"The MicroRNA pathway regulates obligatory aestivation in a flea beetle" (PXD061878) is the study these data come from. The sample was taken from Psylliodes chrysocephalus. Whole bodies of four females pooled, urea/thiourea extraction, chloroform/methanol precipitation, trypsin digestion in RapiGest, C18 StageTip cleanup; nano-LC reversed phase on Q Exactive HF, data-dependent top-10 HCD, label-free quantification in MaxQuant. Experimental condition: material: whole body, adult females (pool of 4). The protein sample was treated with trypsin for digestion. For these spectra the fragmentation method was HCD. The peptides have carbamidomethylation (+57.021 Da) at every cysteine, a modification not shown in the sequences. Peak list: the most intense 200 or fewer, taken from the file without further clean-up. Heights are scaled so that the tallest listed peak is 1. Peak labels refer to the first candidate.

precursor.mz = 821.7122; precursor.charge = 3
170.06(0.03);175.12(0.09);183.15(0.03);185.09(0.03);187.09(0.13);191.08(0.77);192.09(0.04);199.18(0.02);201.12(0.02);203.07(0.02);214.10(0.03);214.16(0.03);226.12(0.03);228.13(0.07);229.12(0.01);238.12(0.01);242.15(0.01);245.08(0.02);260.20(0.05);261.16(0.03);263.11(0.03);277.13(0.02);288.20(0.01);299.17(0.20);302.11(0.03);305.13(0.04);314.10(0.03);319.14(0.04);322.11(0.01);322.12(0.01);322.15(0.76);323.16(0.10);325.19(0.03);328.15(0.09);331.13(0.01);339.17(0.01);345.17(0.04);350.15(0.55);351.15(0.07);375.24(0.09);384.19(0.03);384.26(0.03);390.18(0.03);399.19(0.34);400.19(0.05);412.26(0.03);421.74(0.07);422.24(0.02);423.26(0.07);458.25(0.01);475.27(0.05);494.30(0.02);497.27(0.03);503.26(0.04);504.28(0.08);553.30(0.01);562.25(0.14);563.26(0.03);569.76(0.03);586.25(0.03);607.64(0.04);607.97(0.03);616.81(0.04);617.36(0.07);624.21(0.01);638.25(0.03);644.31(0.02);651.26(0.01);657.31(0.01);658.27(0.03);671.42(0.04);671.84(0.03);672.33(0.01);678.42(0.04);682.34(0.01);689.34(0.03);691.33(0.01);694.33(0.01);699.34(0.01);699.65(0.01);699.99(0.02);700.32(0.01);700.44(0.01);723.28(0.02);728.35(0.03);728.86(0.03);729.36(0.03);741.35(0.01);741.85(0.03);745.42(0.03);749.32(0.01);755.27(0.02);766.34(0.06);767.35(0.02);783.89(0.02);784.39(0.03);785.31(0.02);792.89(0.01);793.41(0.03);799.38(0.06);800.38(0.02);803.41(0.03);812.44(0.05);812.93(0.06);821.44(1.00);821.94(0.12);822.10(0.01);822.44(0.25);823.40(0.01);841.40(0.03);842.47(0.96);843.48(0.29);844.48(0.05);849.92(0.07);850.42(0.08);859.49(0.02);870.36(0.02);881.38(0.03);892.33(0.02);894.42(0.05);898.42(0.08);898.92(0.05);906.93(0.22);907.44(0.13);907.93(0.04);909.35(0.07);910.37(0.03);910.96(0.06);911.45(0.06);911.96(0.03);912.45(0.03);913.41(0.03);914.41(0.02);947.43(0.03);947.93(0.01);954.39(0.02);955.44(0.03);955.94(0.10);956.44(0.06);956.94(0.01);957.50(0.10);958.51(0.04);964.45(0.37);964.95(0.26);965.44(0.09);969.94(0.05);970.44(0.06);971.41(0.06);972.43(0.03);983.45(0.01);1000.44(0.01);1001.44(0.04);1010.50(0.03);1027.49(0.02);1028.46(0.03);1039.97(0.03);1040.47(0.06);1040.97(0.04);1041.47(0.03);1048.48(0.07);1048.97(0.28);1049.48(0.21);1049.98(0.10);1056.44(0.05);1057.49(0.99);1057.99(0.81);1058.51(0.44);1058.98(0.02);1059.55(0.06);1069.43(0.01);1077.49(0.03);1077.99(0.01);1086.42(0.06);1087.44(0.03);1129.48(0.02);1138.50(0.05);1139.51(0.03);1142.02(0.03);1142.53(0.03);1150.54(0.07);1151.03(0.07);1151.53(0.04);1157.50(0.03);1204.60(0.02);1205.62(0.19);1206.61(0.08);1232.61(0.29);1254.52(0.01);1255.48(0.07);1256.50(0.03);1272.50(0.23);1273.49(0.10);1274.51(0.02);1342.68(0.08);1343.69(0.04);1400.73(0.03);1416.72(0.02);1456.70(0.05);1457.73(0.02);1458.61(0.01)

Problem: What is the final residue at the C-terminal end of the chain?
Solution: Arginine, i.e. R.

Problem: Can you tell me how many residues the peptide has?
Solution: Its length is 19 residues.

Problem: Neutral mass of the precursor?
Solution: 2462.115 Da [(m/z − 1.00728) × 3].

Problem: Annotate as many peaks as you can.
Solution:
- y1 +R, 175.12
- y2 +I, 288.20
- y3 +S, 375.24
- y4 +E, 504.28
- y5 +L, 617.36
- y6 +Q, 745.42
- y7 +P, 842.47
- y7²⁺, 421.74
- y8 +D, 957.50
- y10 +FT, 1205.62
- y11 +H, 1342.68
- y11²⁺, 671.84
- y12²⁺ +N, 728.86
- y13²⁺ +Q, 792.89
- y14²⁺ +N, 849.92
- y15²⁺ +N, 906.93
- y16²⁺ +D, 964.45
- y17²⁺ +W, 1057.49
- y18²⁺ +W, 1150.54
- b2 +YW, 350.15
- b4 +WD, 651.26
- y13-H2O²⁺, 783.89
- y14-NH3²⁺, 841.40
- y15-NH3²⁺, 898.42
- y16-H2O²⁺, 955.44
- y16-NH3²⁺, 955.94
- y17-H2O²⁺, 1048.48
- y17-NH3²⁺, 1048.97
- y18-NH3²⁺, 1142.02
- b15-H2O²⁺, 971.41
- a2, 322.15
- internal SI, 201.12
- internal QL-CO, 214.16
- internal PQ, 226.12
- internal QL, 242.15
- internal WD, 302.11
- a2+i, 323.16
- b2+i, 351.15
- y7²⁺+i, 422.24
- y12²⁺+i, 729.36
- y13-H2O²⁺+i, 784.39
- y7+i, 843.48
- y7+2i, 844.48
- y14²⁺+i, 850.42
- y15-NH3²⁺+i, 898.92
- y15²⁺+i, 907.44
- y16-NH3²⁺+i, 956.44
- y16-NH3²⁺+2i, 956.94
- y8+i, 958.51
- y16²⁺+i, 964.95
- y16²⁺+2i, 965.44
- y17-NH3²⁺+i, 1049.48
- y17-NH3²⁺+2i, 1049.98
- y17²⁺+i, 1057.99
- y10+i, 1206.61
- y11+i, 1343.69

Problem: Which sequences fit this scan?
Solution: YWWDNNQNHFTDPQLESIR
Est. probability: 99%

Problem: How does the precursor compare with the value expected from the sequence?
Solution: Calculation gives m/z 821.7086, hence an error of +4.4 ppm.

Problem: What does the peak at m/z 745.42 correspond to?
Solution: The peak at m/z 745.42 is y6: the last 6 residues (QLESIR), charge 1+.

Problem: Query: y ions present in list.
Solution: y1, y2, y3, y4, y5, y6, y7, y8, y10, y11, y12, y13, y14, y15, y16, y17 and y18.

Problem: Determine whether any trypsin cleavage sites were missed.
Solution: None.